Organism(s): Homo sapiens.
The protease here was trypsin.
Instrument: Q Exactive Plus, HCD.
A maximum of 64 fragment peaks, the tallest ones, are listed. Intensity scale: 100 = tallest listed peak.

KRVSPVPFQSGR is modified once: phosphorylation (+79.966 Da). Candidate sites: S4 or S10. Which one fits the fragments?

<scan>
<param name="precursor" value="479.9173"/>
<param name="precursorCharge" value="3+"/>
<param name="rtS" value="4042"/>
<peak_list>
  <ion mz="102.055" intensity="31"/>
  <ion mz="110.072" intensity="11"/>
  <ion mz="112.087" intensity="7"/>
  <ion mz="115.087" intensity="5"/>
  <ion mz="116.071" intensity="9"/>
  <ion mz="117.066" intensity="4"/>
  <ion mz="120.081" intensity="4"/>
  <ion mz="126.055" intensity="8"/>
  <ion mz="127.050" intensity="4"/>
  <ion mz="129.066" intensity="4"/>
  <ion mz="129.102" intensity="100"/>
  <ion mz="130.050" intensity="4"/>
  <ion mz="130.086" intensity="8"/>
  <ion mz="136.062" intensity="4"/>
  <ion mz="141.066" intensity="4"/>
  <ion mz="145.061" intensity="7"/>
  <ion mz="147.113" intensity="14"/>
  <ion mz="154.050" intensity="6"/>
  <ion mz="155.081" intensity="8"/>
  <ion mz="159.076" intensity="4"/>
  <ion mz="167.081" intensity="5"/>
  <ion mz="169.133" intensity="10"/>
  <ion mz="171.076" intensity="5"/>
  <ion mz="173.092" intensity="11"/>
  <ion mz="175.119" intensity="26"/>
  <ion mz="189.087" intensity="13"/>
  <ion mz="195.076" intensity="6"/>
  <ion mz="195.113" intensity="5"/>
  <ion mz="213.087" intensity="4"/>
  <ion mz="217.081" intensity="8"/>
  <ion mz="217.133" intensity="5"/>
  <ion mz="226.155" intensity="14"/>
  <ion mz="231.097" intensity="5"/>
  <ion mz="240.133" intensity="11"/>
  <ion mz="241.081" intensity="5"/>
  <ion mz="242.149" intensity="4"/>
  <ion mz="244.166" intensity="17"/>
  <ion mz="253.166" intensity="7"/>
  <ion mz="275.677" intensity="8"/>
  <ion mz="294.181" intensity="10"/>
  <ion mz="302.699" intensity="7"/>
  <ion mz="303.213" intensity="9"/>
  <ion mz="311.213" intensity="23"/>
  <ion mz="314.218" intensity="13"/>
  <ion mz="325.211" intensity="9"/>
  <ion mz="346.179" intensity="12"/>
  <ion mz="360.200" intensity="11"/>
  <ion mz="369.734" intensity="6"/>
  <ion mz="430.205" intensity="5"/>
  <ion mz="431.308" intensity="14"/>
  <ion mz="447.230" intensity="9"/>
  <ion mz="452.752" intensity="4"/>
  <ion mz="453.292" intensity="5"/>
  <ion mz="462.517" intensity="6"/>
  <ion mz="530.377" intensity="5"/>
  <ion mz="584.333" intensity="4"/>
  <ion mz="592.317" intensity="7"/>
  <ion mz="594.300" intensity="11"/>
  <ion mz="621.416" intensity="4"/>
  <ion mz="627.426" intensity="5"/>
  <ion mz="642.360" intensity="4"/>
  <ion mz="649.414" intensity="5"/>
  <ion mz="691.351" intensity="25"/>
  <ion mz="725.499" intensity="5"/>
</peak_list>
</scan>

The modification is on S4: KRVS(ph)PVPFQSGR. The evidence from y6++ at 346.179, y5 at 594.300 and y6 at 691.351 fits S4 and not S10.

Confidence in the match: very high, 99%
Matched peaks: 175.12 = y1; 447.23 = y4; 594.30 = y5; 691.35 = y6; 346.18 = y6++; 430.21 = y4-NH3; 453.29 = b4-H3PO4; 275.68 = b5-H3PO4++; 649.41 = b6-H3PO4; 325.21 = b6-H3PO4++; 112.09 = imm R-NH3; 120.08 = imm F